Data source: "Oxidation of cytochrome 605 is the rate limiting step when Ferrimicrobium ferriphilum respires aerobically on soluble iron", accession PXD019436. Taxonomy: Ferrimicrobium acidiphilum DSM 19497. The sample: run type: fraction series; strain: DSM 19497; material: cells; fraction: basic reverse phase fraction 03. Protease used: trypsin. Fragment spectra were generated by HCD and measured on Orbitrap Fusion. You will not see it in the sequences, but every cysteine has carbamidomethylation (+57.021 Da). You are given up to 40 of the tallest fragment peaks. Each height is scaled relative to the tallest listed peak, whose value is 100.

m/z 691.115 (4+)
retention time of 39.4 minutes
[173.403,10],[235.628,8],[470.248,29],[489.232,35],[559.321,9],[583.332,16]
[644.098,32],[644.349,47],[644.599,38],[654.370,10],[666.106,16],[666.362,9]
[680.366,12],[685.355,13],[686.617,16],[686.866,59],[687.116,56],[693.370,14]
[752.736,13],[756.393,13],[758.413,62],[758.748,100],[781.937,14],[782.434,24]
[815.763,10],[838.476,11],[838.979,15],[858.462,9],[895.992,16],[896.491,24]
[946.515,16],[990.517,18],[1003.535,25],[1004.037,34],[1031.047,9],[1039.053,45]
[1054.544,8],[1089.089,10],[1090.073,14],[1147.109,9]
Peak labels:
y4 2+: 235.63
y4: 470.25
b5: 489.23
y14 3+: 559.32
y5: 583.33
y23 4+: 644.10
y23 4+ iso1: 644.35
y23 4+ iso2: 644.60
y6: 654.37
b7: 685.36
prec-H2O 4+: 686.62
prec-NH3 4+: 686.87
prec-NH3 4+ iso1: 687.12
b8: 756.39
y20 3+: 758.41
y20 3+ iso1: 758.75
y13 2+: 781.94
y7: 782.43
y22 3+: 815.76
y14 2+: 838.48
y14 2+ iso1: 838.98
y23 3+: 858.46
y15 2+: 895.99
y15 2+ iso1: 896.49
y16 2+: 946.52
b18 2+: 990.52
y17 2+: 1003.54
y17 2+ iso1: 1004.04
y18 2+: 1039.05
b19 2+: 1054.54
b20 2+: 1090.07
Best hit: TSKGDPVANTDLWRPLLDQALHTGR
Conf.: 0.99
PTMs: none; Backbone bonds with an ion: 13 of 24; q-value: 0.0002; Organism: Ferrimicrobium acidiphilum